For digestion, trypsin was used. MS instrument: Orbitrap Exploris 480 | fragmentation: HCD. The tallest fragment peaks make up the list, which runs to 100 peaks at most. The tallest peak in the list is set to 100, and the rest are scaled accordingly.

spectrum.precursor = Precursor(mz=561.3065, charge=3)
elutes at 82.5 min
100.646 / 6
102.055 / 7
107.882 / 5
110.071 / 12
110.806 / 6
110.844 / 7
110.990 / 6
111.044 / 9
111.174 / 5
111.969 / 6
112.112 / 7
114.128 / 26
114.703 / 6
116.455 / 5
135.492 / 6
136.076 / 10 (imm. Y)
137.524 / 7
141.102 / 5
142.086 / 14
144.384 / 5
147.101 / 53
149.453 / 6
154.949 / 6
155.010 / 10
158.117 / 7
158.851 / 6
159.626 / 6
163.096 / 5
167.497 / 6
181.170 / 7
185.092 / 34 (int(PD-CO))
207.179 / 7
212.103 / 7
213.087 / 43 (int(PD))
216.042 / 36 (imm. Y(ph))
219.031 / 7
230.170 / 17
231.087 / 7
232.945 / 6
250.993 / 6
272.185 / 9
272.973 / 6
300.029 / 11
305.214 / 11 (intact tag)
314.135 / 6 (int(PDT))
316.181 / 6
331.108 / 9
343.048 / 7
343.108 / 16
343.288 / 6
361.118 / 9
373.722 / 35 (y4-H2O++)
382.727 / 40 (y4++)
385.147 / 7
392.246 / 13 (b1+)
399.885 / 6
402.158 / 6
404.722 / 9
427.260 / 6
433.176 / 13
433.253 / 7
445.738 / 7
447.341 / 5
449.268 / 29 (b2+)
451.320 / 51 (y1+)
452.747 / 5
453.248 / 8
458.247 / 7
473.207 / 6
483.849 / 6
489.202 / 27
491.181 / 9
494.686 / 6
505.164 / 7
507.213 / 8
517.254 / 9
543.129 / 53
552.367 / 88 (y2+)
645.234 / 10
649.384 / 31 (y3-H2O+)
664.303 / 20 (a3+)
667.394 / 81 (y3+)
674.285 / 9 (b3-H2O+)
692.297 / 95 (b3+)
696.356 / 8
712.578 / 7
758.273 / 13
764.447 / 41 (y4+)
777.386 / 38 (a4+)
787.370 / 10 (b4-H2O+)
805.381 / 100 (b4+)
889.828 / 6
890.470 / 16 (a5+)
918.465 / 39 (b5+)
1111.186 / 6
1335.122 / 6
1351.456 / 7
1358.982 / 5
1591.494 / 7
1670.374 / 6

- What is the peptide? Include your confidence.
  (tmtpro)-SGY(ph)LLPDTK(tmtpro) (confidence 99%)

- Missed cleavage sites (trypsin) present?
  None present.